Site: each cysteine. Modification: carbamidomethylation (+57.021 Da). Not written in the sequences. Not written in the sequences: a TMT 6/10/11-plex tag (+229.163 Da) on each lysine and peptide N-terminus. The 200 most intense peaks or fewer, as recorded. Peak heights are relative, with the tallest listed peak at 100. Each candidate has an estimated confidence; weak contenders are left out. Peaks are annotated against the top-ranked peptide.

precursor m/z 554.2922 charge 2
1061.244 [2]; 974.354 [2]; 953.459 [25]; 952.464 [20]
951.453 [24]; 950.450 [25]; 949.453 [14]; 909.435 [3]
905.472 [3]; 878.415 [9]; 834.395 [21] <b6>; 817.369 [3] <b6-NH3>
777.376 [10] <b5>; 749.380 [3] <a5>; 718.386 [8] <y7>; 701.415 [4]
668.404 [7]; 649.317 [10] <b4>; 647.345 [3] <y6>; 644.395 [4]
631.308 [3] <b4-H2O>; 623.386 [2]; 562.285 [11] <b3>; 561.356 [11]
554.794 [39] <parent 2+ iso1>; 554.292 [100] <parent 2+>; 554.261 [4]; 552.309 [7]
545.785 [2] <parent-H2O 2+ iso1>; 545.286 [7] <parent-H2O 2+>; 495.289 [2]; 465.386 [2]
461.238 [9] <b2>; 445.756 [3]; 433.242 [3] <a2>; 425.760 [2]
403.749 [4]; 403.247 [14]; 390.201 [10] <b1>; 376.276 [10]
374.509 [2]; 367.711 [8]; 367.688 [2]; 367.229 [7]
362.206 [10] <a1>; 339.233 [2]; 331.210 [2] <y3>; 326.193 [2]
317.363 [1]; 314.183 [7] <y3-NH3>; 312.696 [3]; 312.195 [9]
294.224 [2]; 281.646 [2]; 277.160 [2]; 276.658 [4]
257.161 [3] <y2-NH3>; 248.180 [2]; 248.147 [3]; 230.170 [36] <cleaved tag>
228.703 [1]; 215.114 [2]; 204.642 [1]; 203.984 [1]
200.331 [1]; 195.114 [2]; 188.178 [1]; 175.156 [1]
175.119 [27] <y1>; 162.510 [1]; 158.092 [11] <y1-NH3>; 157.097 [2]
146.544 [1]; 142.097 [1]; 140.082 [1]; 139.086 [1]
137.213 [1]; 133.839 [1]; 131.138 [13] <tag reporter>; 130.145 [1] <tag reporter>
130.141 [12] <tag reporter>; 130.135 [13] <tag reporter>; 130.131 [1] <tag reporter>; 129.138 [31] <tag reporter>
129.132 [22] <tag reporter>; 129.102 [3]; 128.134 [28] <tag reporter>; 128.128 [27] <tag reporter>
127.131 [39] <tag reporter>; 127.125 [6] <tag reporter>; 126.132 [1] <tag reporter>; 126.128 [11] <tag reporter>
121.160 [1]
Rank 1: CATSQGVR
ID confidence: 0.99
Close rivals: none in contention
Modifications: only the fixed ones
Theoretical neutral mass: 1106.5705 Da
Share of listed intensity explained: 66%
Bond coverage: 7 of 7
Protein: Methenyltetrahydrofolate synthase domain-containing protein (MTHFSD, Q2M296)
Residues: 113-120
Species: Homo sapiens

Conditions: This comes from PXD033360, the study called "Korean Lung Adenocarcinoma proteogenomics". The origin of the sample is Homo sapiens. The digest was prepared with trypsin. Acquisition: HCD on Q Exactive.